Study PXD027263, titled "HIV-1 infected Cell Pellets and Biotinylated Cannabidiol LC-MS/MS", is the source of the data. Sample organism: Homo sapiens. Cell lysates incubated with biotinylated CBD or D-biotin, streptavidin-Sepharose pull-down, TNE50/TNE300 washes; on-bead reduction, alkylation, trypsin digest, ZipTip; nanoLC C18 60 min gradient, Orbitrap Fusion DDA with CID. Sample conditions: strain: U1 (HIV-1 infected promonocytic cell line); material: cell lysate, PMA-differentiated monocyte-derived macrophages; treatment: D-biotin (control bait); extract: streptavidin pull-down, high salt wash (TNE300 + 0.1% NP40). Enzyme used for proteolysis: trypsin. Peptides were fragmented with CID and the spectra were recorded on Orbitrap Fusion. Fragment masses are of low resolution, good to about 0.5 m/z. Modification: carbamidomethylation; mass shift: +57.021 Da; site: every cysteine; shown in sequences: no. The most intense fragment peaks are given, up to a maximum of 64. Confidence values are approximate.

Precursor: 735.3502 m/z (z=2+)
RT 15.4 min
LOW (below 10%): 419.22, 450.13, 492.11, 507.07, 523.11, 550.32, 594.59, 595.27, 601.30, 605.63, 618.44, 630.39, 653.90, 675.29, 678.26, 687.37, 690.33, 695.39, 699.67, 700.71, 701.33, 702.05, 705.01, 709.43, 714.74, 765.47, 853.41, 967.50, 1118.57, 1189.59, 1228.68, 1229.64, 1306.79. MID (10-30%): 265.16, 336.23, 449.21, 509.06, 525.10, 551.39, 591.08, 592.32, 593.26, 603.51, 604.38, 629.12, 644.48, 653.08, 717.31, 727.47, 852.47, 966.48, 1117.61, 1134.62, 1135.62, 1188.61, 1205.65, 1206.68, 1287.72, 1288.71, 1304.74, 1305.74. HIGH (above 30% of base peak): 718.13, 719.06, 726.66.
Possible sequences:
1. QLDFNSSKDVAVM[+15.9949] | firm
Mods: oxidation on M13
Molecular formula: C62H100N16O23S
Monoisotopic mass: 1468.6868 Da
Explained intensity: 40%
Cleavages seen: 9 of 12
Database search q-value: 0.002
Neutral mass: 1468.686 Da
Specificity: one end was not made by the enzyme
Stretches of unproven order: Q1-L2, D3-F4, D9-V10
Ion assignments: 265.16 -> y2; 336.23 -> y3; 550.32 -> y5; 601.30 -> b5-NH3; 603.51 -> b11^2; 618.44 -> b5; 653.08 -> b12^2; 678.26 -> y6; 687.37 -> b6-H2O; 726.66 -> precursor-H2O^2; 765.47 -> y7; 852.47 -> y8; 853.41 -> y8 iso1; 966.48 -> y9; 967.50 -> y9 iso1; 1117.61 -> b10-NH3; 1118.57 -> b10-NH3 iso1; 1134.62 -> b10; 1135.62 -> b10 iso1; 1188.61 -> b11-NH3; 1189.59 -> b11-NH3 iso1; 1205.65 -> b11; 1228.68 -> y11; 1287.72 -> b12-NH3; 1304.74 -> b12